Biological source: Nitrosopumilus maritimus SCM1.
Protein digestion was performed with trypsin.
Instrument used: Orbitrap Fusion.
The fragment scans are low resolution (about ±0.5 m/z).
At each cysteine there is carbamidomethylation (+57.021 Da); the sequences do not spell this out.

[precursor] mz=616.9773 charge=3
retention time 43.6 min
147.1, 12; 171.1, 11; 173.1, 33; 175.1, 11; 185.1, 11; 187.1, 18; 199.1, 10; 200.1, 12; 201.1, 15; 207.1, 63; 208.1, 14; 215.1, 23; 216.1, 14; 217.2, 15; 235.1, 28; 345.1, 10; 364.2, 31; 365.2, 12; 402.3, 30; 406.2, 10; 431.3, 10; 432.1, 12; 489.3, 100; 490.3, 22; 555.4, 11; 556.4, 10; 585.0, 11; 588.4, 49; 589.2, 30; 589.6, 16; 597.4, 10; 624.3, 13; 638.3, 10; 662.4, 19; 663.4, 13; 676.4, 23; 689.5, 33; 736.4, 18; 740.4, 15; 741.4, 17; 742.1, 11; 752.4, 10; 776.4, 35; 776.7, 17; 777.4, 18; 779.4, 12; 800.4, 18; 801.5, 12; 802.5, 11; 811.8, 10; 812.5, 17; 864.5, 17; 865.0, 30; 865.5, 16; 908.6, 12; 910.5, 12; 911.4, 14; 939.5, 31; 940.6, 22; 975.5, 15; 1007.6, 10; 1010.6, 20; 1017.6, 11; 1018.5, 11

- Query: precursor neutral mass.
  1847.910 Da, from (m/z − 1.00728) × 3.

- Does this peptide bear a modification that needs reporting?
  Negative.

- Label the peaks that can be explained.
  {"175.1": "y1", "173.1": "y3++", "402.3": "y4", "489.3": "y5", "588.4": "y6", "689.5": "y7", "776.4": "y8", "939.5": "y9", "1010.6": "y10", "235.1": "b2", "364.2": "b3", "624.3": "b5", "910.5": "b8", "215.1": "y2-NH3", "217.2": "b2-H2O", "800.4": "b15-H2O++", "207.1": "a2", "345.1": "y3 or y7++", "490.3": "y5 isotope", "940.6": "y9 isotope"}

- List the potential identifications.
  {"AYEIFSQAYSTVSGLGR": "firm, 99%"}

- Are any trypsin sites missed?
  Count: 0.

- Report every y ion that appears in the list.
  y1, y3, y4, y5, y6, y7, y8, y9 and y10.